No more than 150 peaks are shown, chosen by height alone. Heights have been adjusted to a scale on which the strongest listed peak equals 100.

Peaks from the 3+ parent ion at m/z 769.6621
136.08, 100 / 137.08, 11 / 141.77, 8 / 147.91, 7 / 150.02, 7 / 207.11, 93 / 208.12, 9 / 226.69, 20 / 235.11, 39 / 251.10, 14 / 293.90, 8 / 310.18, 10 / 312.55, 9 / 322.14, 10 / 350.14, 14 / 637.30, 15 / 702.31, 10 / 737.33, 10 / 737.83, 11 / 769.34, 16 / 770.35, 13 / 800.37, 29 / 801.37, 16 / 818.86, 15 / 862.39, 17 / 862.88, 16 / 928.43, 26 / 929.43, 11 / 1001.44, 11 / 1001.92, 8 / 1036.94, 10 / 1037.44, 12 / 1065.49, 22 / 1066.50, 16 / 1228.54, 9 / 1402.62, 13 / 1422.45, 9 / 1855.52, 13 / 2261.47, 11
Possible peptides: {"AYADYSYASSYHQYGGAYNR": "confident, 99%"}
Mods: none; Precursor mass error: -0.9 ppm; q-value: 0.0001; From protein: Homeobox protein DLX-5 (DLX5, P56178); Taxon: Homo sapiens; Order not fixed by the main ion series: A1-Y2, D4-Y5, G15-R20
Fragment matches: y6 (637.30), y7 +Y (800.37), y8 +Q (928.43), y9 +H (1065.49), y10 +Y (1228.54), y12 +SS (1402.62), y13^2 +A (737.33), y14^2 +Y (818.86), y15^2 +S (862.39), y17^2 +DY (1001.44), y18^2 +A (1036.94), b2 +AY (235.11), a2 (207.11), int(YS) (251.10), int(SYA) (322.14), int(YAD) (350.14), imm Y (136.08), imm Y iso1 (137.08), y13^2 iso1 (737.83), y15^2 iso1 (862.88), y8 iso1 (929.43), y18^2 iso1 (1037.44), y9 iso1 (1066.50)

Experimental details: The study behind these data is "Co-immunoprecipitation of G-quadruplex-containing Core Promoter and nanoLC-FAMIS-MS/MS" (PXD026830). The analysed material came from Homo sapiens. Conditions of this sample: strain: HEK293T; material: nuclear extract; extract: pull-down with biotinylated G4-containing core promoter DNA; treatment: vehicle (DMSO). Digestion was done with trypsin. MS2 spectra: HCD, acquired on Orbitrap Exploris 480.